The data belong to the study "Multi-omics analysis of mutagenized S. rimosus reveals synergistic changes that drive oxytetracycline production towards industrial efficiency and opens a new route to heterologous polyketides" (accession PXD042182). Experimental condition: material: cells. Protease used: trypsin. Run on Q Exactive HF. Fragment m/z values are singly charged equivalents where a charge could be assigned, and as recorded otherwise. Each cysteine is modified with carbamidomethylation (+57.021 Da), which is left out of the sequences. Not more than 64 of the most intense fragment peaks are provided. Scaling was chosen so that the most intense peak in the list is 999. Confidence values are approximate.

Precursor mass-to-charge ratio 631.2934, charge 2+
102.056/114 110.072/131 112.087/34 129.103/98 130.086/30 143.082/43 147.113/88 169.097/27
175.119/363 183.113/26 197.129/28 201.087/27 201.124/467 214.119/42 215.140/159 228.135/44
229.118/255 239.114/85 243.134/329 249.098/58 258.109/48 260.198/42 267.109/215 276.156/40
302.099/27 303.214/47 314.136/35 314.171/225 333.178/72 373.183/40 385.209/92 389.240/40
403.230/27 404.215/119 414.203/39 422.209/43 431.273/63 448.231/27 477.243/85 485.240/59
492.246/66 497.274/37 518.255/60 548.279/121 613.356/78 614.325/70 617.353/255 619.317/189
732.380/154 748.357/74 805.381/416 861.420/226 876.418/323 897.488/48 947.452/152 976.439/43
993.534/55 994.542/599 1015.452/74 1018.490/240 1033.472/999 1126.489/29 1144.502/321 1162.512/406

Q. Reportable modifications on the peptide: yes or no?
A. No, none.

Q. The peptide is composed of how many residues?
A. Length: 10 residues.

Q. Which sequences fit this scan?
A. VEGDEDWQKR (very strong)

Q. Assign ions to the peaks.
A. 1033.472 -> y_8+; 201.124 -> a_2+; 1162.512 -> y_9+; 175.119 -> y_1+; 1144.502 -> y_9-H2O+; 229.118 -> b_2+; 617.353 -> y_4+; 861.420 -> y_6+; 732.380 -> y_5+; 102.056 -> Imm-E; 1015.452 -> y_8-H2O+; 431.273 -> y_3+; 303.214 -> y_2+; 422.209 -> y_6-H2O++; 112.087 -> Imm-R-NH3; 302.099 -> internal EGD

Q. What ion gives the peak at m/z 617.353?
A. That's y_4+ at m/z 617.353, in other words the last 4 residues (WQKR), charge 1+.

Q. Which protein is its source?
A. DNA-directed RNA polymerase subunit beta (rpoB, A0ABY3Z409), residues 932 to 941.

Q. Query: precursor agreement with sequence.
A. theoretical_mz=631.2940; error=-1.0 ppm.